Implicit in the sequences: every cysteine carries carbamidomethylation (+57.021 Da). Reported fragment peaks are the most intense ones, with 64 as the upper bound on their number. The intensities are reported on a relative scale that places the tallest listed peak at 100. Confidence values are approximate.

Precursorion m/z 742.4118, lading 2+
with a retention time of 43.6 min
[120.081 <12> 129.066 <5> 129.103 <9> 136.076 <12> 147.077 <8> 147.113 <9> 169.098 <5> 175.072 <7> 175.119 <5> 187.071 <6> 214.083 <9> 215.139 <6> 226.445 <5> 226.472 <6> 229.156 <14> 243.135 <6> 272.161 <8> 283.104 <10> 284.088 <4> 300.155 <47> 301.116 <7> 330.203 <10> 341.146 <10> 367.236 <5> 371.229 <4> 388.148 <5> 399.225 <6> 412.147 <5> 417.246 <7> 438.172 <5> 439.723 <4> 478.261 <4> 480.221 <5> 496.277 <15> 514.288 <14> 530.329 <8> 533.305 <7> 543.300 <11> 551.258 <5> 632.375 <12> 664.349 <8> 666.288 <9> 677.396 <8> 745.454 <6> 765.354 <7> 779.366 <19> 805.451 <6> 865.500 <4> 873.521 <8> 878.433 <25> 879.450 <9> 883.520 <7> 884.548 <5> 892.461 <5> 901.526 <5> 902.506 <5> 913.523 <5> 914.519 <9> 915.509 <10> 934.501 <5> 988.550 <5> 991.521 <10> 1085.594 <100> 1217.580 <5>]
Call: ADLVPDQIVLASSR
Certainty: high
Calculated monoisotopic mass: 1482.8042 Da
Error: +3.3 ppm
Explained intensity: 42%
Cleavages seen: 9 of 13
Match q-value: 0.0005
Precursor neutral mass: 1482.809 Da
Order taken from the database: A1-D2, L10-S13
Fragment assignments:
[120.081 <12>[?] 129.066 <5>[?] 129.103 <9>[?] 136.076 <12>[?] 147.077 <8>[?] 147.113 <9>[?] 169.098 <5>[?] 175.072 <7>[?] 175.119 <5>[y1] 187.071 <6>[b2] 214.083 <9>[?] 215.139 <6>[?] 226.445 <5>[?] 226.472 <6>[?] 229.156 <14>[?] 243.135 <6>[?] 272.161 <8>[a3] 283.104 <10>[?] 284.088 <4>[?] 300.155 <47>[b3] 301.116 <7>[?] 330.203 <10>[?] 341.146 <10>[internal PDQ] 367.236 <5>[?] 371.229 <4>[a4] 388.148 <5>[?] 399.225 <6>[b4] 412.147 <5>[?] 417.246 <7>[?] 438.172 <5>[?] 439.723 <4>[?] 478.261 <4>[b5-18] 480.221 <5>[?] 496.277 <15>[b5] 514.288 <14>[?] 530.329 <8>[?] 533.305 <7>[y5] 543.300 <11>[y10^2+] 551.258 <5>[?] 632.375 <12>[y6] 664.349 <8>[?] 666.288 <9>[?] 677.396 <8>[?] 745.454 <6>[y7] 765.354 <7>[?] 779.366 <19>[?] 805.451 <6>[?] 865.500 <4>[?] 873.521 <8>[y8] 878.433 <25>[?] 879.450 <9>[?] 883.520 <7>[?] 884.548 <5>[?] 892.461 <5>[?] 901.526 <5>[?] 902.506 <5>[?] 913.523 <5>[?] 914.519 <9>[?] 915.509 <10>[?] 934.501 <5>[b9-17] 988.550 <5>[y9] 991.521 <10>[?] 1085.594 <100>[y10] 1217.580 <5>[?]]

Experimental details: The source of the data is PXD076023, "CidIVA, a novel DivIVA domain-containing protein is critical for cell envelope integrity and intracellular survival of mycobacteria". Sample conditions: organism: Mycobacterium smegmatis; material: cell lysate immunoprecipitate; treatment: anti-FLAG pull-down; time: 12 h growth. Digest: trypsin. Tandem mass spectra were obtained on orbitrap by means of HCD fragmentation.